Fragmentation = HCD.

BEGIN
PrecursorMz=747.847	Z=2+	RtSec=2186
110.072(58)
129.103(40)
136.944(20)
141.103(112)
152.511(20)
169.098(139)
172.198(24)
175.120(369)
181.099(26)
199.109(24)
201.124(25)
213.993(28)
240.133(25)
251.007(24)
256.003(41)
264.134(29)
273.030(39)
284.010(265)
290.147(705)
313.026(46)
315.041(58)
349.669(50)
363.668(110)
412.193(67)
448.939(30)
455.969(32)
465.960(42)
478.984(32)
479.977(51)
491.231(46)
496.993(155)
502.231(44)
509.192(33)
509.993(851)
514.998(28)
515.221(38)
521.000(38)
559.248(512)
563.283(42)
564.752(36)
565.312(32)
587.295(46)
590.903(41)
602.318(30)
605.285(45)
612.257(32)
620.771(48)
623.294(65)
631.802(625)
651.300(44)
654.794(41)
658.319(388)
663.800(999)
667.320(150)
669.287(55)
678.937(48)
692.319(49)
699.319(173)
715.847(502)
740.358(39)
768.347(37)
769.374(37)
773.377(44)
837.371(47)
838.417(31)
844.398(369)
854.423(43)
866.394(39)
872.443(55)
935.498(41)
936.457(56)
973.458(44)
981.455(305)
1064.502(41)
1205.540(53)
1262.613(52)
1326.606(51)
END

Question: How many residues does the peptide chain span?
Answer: Its length is 13 residues.

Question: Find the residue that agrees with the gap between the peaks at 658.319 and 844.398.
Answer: The residue mass of tryptophan (W) is 186.079, which matches the gap of 186.079.

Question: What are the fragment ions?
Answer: imm. H (110.072), a2 (141.103), b2 (169.098), y1 (175.120), int. PT-H2O (181.099), int. PT (199.109), y2 (290.147), y8++ (491.231), y4 (502.231), y5 (559.248), y9++ (564.752), b6-CH4SO (587.295), y11-CH4SO++ (631.802), b6 (651.300), y11-H2O++ (654.794), y6 (658.319), y11++ (663.800), y12-CH4SO++ (667.320), int. PTM(+15.99)HW (669.287), y12++ (699.319), prec-CH4SO++ (715.847), b7-CH4SO (773.377), b7 (837.371), y7 (844.398), b8-CH4SO (872.443), b8 (936.457), y8 (981.455), y9-CH4SO (1064.502), b11 (1205.540), y11 (1326.606)

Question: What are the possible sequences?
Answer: PAPTM(+15.99)HWVGPDDR
Match confidence: 0.99

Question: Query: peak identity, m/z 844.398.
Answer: The ion at m/z 844.398 is y7, corresponding to the last 7 residues (WVGPDDR), charge 1+.

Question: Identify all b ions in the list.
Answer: b2, b6, b7, b8 and b11.

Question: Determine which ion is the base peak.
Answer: m/z 663.800 corresponds to y11++, i.e. the last 11 residues (PTMHWVGPDDR), charge 2+.